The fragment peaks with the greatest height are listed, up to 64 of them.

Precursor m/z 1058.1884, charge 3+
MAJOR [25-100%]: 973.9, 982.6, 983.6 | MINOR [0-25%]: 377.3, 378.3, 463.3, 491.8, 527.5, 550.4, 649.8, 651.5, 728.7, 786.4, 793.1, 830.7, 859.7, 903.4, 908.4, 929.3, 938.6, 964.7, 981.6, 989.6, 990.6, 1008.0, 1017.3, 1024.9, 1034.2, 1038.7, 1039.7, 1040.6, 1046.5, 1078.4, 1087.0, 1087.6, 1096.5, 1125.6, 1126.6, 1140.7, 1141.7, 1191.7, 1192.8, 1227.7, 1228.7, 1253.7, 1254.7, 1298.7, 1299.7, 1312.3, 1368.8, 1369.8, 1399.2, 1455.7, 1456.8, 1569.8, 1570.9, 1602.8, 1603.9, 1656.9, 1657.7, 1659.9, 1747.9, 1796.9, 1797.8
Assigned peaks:
* 550.4 = y3
* 651.5 = y4
* 982.6 = y7
* 491.8 = y7^2
* 527.5 = y8^2
* 1140.7 = y9
* 1227.7 = y10
* 1298.7 = y11
* 1570.9 = y14
* 859.7 = y15^2
* 377.3 = b1
* 1038.7 = b7
* 1125.6 = b8
* 1368.8 = b10
* 1455.7 = b11
* 1602.8 = b12
* 1659.9 = b13
* 830.7 = b13^2
* 973.9 = b16^2
* 1017.3 = b17^2
* 1312.3 = b23^2
* 964.7 = b16-H2O^2
* 378.3 = b1 13C
* 983.6 = y7 13C
* 1039.7 = b7 13C
* 1141.7 = y9 13C
* 1228.7 = y10 13C
* 1299.7 = y11 13C
* 1603.9 = b12 13C
Possible peptides:
#1 [TMT6plex]-FPPPQELSQDSFGSQASSAPSM[Oxidation]TSSK[TMT6plex] | secure
PTMs: a TMT 6/10/11-plex tag on the N-terminus, oxidation on M22 and a TMT 6/10/11-plex tag on K26 | Theoretical neutral mass: 3171.5436 Da | Matched intensity: 68% | Bond coverage: 14 of 25 | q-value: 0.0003 | Source protein: AT-rich interactive domain-containing protein 1A (ARID1A, O14497) | Protein's organism: Homo sapiens | Precursor neutral mass: 3171.543 Da | Residues whose order the peaks leave open: P2-L7, Q9-D10, S14-Q15, P20-M22, S24-K26

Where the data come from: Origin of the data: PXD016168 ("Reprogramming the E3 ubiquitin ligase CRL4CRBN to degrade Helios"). The sample is from Homo sapiens. Experimental condition: run type: fraction series; strain: Jurkat; material: cells; health: T-cell acute lymphoblastic leukemia cell line; time: 4 hours; tmt channels: vehicle (DMSO) x3, ALV1 1 µM, ALV2 1 µM; fraction: 13. The protease used was trypsin. Acquisition: CID on Orbitrap Fusion Lumos. MS2 resolution: low (0.5 m/z tolerance).